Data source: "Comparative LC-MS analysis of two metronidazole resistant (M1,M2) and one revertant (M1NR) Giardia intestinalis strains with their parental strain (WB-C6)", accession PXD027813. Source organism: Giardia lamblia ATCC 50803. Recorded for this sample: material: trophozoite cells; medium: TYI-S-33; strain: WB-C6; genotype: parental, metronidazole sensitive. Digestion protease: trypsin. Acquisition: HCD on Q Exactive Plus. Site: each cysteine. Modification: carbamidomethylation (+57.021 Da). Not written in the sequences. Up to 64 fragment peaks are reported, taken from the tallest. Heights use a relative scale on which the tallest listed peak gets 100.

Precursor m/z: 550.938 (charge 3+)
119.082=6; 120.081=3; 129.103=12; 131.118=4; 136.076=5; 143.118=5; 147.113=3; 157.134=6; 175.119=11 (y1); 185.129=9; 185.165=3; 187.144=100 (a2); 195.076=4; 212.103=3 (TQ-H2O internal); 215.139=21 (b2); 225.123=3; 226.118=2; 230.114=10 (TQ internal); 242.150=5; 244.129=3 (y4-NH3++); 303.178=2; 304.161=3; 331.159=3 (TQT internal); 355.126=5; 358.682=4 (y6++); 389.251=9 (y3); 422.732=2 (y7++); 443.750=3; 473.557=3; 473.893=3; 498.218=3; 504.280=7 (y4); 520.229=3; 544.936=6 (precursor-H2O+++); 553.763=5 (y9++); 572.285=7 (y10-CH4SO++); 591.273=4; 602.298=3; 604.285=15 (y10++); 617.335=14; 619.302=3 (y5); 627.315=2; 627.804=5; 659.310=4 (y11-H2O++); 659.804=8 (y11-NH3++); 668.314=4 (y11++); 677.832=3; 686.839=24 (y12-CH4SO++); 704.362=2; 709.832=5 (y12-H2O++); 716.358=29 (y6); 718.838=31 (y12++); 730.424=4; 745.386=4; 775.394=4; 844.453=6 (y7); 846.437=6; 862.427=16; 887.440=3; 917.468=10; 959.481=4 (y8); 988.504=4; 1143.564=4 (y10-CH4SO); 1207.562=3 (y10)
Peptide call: TLTQTM[Oxidation]DKPDDLTR
Certainty: confident, 99%
Other contenders: none
Mods: oxidation on M6; Molecular formula: C67H115N19O27S; Theoretical neutral mass: 1649.7931 Da; Share of listed intensity explained: 65%; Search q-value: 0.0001